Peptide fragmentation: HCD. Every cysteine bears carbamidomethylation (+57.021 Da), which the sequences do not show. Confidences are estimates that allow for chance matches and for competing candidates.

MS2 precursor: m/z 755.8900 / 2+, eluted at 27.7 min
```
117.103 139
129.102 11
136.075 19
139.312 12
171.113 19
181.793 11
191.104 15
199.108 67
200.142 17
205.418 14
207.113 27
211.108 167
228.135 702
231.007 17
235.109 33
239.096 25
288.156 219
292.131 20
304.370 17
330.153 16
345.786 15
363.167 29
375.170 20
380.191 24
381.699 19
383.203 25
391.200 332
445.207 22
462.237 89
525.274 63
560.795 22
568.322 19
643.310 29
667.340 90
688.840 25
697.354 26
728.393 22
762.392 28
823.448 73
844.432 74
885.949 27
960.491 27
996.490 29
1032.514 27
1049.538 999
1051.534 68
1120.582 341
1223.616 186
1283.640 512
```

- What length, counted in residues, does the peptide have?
  14 amino acid residues.

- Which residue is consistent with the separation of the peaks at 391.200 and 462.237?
  With a residue mass of 71.037, alanine (A) matches the gap of 71.037.

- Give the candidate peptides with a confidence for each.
  VQYAPERPGPQPTA, 0.99

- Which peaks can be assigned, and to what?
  {"y2": 191.10, "y3": 288.16, "y7": 667.34, "y8": 823.45, "y10": 1049.54, "y10^2": 525.27, "y11": 1120.58, "y11^2": 560.80, "y12": 1283.64, "b2": 228.14, "b3": 391.20, "b4": 462.24, "b7": 844.43, "b11": 1223.62, "y10-NH3": 1032.51, "y13-H2O^2": 697.35, "b2-NH3": 211.11, "b4-NH3": 445.21, "a2": 200.14, "int PT-CO": 171.11, "int PT": 199.11, "int YA-CO": 207.11, "int YA": 235.11, "int QY": 292.13, "int QYA": 363.17, "int PGPQ": 380.19, "int PER": 383.20, "imm(Y)": 136.08}